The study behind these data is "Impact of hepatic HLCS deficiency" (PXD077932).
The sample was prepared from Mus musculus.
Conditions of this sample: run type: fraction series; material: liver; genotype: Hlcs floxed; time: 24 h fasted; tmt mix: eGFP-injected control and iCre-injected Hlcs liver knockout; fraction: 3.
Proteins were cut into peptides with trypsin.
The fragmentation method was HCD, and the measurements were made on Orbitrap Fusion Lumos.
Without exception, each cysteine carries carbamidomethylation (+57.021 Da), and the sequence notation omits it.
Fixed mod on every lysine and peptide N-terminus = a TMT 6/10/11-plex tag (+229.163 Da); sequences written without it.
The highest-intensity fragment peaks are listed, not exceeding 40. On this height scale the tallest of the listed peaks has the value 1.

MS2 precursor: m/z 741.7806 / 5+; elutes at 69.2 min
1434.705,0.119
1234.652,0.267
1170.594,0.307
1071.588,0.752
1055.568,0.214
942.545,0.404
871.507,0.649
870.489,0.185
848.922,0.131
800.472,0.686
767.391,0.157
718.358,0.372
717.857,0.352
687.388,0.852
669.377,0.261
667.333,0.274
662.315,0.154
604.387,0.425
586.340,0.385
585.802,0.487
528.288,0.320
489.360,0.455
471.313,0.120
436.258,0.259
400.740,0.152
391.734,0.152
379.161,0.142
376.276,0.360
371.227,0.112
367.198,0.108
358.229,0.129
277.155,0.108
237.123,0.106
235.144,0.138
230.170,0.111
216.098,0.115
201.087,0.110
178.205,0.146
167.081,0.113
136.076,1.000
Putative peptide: QIDTLAAEYPSVTNYLYVTYN(deam)GQEHDIK (confidence 0.99)
Mods: deamidation on N21
Calculated mass: 3703.8663 Da
Precursor mass error: +0.1 ppm
Bond coverage: 20 of 27
Neutral mass: 3703.867 Da
Matched peaks: 136.076 is imm(Y), 201.087 is AE internal, 216.098 is TN internal, 230.170 is cleaved tag, 277.155 is YL internal, 358.229 is b1, 371.227 is y4++, 376.276 is y1, 379.161 is TNY internal, 471.313 is b2, 489.360 is y2, 528.288 is y7++, 585.802 is y8++, 586.340 is b3, 604.387 is y3, 662.315 is PSVTNY internal, 667.333 is y9++, 669.377 is b4-H2O, 687.388 is b4, 717.857 is y10++, 718.358 is y10++ iso1, 767.391 is y11++, 800.472 is b5, 848.922 is y12++, 870.489 is y5, 871.507 is b6, 942.545 is b7, 1055.568 is y7, 1071.588 is b8, 1170.594 is y8, 1234.652 is b9, 1434.705 is y10